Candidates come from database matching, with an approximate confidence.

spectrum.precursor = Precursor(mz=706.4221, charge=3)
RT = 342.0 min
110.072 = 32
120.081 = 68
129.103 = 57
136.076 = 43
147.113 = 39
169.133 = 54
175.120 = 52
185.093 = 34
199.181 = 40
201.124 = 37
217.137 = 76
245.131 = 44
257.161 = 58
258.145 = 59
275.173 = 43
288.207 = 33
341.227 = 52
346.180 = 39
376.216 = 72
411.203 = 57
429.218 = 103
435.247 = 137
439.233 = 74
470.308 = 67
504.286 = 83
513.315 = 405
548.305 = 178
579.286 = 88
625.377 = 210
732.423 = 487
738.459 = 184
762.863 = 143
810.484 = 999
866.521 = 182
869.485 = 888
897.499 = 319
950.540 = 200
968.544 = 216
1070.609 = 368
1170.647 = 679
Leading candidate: LLPPLFGLLQQSPSIPLQR, highly likely, 90%
Modified residues: none
Calculated monoisotopic mass: 2116.2408 Da
Error: +1.7 ppm
Share of listed intensity explained: 27%
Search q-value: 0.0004
Protein match: PX domain-containing protein (TGRH88_068560, A0A7J6K1R6)
Residues whose order the peaks leave open: L1-G7, L8-S12, P13-I15, P16-Q18
Annotated peaks:
mz,ion
120.08,immonium F
175.12,y1
199.18,a2
257.16,y4++
504.29,y9-H2O++
513.32,y4
738.46,b7
810.48,y7

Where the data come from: The study covers Homo sapiens and Toxoplasma gondii RH. Conditions of this sample: strain: RH AP2XII-1 mAID / AP2XI-2 mAID; material: infected human foreskin fibroblast cells; genotype: AP2XII-1 and AP2XI-2 conditional double knockdown (auxin-inducible degron); treatment: indole-3-acetic acid (AP2 depletion); time: 48 h; medium: DMEM with 10% fetal bovine serum. The proteins underwent trypsin digestion. Measurements were performed with Q Exactive HF as the instrument.